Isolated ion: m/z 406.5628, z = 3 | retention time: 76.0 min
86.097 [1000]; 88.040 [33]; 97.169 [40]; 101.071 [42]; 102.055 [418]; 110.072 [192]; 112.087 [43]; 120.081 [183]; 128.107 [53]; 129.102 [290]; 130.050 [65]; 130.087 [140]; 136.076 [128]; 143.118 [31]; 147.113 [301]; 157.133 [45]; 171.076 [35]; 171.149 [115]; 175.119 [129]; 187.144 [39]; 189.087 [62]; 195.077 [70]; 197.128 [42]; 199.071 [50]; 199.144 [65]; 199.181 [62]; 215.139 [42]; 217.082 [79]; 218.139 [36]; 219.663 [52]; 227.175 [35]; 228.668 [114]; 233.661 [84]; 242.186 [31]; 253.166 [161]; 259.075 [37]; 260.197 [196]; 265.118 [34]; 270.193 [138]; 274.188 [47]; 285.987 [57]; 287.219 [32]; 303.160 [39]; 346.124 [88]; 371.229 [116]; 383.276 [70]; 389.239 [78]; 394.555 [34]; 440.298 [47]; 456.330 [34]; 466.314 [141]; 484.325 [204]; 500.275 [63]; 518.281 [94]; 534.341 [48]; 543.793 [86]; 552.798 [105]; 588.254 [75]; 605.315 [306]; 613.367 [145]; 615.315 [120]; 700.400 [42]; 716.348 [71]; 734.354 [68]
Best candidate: IRLTESEELK, probability 0.99
PTMs: none
Formula: C52H92N14O19
Error: +0.2 ppm
Backbone bonds with an ion: 9 of 9
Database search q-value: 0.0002
Organism: Drosophila melanogaster
Order not fixed by the main ion series: none
Fragment matches:
86.097 [1000] immonium L/I; 88.040 [33] none; 97.169 [40] none; 101.071 [42] none; 102.055 [418] immonium E; 110.072 [192] none; 112.087 [43] immonium R-NH3; 120.081 [183] none; 128.107 [53] none; 129.102 [290] y1-H2O; 130.050 [65] none; 130.087 [140] y1-NH3; 136.076 [128] none; 143.118 [31] none; 147.113 [301] y1; 157.133 [45] none; 171.076 [35] none; 171.149 [115] none; 175.119 [129] none; 187.144 [39] internal-LT-CO; 189.087 [62] internal-ES-CO; 195.077 [70] none; 197.128 [42] internal-LT-H2O; 199.071 [50] internal-ES-H2O; 199.144 [65] none; 199.181 [62] none; 215.139 [42] internal-LT; 217.082 [79] internal-ES; 218.139 [36] none; 219.663 [52] none; 227.175 [35] none; 228.668 [114] none; 233.661 [84] b4-H2O++; 242.186 [31] y2-H2O; 253.166 [161] b2-NH3; 259.075 [37] none; 260.197 [196] y2; 265.118 [34] none; 270.193 [138] b2; 274.188 [47] none; 285.987 [57] none; 287.219 [32] none; 303.160 [39] y5++; 346.124 [88] internal-ESE; 371.229 [116] y3-H2O; 383.276 [70] b3; 389.239 [78] y3; 394.555 [34] none; 440.298 [47] none; 456.330 [34] a4; 466.314 [141] b4-H2O; 484.325 [204] b4; 500.275 [63] y4-H2O; 518.281 [94] y4; 534.341 [48] none; 543.793 [86] y9-H2O++; 552.798 [105] y9++; 588.254 [75] none; 605.315 [306] y5; 613.367 [145] b5; 615.315 [120] none; 700.400 [42] b6; 716.348 [71] y6-H2O; 734.354 [68] y6

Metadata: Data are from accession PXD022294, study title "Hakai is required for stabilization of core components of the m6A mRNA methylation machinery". Sampled organism(s): Drosophila melanogaster. Sample details: strain: S2R+; material: cells; genotype: control knockdown (lacZ dsRNA). Enzyme: trypsin. How were the spectra acquired? On Q Exactive Plus, using HCD.